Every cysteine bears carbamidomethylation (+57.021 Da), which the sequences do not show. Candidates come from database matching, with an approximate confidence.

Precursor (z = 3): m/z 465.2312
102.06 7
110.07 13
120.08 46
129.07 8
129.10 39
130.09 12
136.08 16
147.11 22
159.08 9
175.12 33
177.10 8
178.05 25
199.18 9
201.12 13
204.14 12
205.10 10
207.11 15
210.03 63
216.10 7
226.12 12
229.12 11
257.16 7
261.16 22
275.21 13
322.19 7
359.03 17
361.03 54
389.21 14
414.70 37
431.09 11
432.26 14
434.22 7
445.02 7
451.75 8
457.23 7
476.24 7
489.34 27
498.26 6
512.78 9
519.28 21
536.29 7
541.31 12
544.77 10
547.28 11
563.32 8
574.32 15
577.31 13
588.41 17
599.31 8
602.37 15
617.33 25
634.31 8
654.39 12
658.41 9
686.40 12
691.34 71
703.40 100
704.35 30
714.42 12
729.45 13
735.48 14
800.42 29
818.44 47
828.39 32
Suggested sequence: ASFGETM[+15.9949]LHTVGK - highly likely
Modified residues: oxidation on M7
Chemical formula: C60H96N16O20S
Calculated monoisotopic mass: 1392.6708 Da
Cleavages seen: 7 of 12
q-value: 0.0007
Source protein: J domain-containing protein (CHLRE_06g260350v5, A0A2K3DMQ4)
Position in protein: 317-329
Protein's organism: Chlamydomonas reinhardtii
Stretches of unproven order: A1-S2, G4-E5, T6-M7, H9-V11
Matched peaks:
y1 147.11
y2 204.14
y5 541.31
y6 654.39
y8++ 451.75
y10++ 544.77
b2 159.08
y1-H2O 129.10
y1-NH3 130.09
y10-CH4SO++ 512.78
imm E 102.06
imm H 110.07
imm F 120.08

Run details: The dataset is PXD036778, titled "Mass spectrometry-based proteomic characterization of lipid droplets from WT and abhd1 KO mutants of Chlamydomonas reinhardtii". The origin of the sample is Chlamydomonas reinhardtii. Recorded for this sample: material: isolated lipid droplets; treatment: nitrogen starvation; genotype: abhd1-1 knockout. The proteins had been digested by trypsin. Measurements were performed with Q Exactive HF as the instrument.